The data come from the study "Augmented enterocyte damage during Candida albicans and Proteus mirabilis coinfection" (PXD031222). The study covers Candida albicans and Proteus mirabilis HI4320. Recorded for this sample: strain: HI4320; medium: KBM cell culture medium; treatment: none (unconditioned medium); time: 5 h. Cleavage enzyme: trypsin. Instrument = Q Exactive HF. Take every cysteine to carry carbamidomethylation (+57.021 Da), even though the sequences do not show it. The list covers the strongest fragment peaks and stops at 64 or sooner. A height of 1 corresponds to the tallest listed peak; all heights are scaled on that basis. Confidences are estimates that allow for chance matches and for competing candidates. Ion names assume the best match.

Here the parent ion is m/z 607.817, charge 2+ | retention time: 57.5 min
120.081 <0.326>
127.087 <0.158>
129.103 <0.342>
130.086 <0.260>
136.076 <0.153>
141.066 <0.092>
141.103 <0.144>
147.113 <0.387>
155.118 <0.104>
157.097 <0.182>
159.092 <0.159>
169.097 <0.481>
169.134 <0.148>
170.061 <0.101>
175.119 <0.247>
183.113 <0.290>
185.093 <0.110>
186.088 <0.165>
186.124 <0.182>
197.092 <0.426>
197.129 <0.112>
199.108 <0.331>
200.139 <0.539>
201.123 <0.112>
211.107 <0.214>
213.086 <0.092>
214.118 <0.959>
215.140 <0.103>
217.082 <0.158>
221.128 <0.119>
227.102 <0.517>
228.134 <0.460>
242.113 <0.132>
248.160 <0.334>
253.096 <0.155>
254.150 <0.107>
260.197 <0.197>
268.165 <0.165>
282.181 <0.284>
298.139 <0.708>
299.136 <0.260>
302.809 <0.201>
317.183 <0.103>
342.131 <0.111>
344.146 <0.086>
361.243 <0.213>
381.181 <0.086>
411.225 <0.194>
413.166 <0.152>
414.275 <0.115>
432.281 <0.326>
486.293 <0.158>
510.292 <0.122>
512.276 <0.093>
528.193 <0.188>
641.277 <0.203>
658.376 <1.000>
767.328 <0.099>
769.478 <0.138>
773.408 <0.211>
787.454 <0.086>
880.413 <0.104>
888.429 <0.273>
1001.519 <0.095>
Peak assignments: 129.103 [y1-18], 130.086 [y1-17], 147.113 [y1], 186.124 [a2], 197.092 [b2-17], 214.118 [b2], 248.160 [y2], 298.139 [internal PEA], 342.131 [internal DPE], 344.146 [internal LDD], 361.243 [y3], 411.225 [internal PEAL], 413.166 [internal DPEA], 414.275 [y4-18], 432.281 [y4], 658.376 [y6], 773.408 [y7], 888.429 [y8], 1001.519 [y9]
Best hit: VNLDDPEALTK
Confidence: high
PTMs: none | Chemical formula: C52H87N13O20 | Bonds covered: 8 of 10 | Protein's organism: Proteus mirabilis | Measured neutral mass: 1213.619 Da | Order taken from the database: V1-N2, P6-E7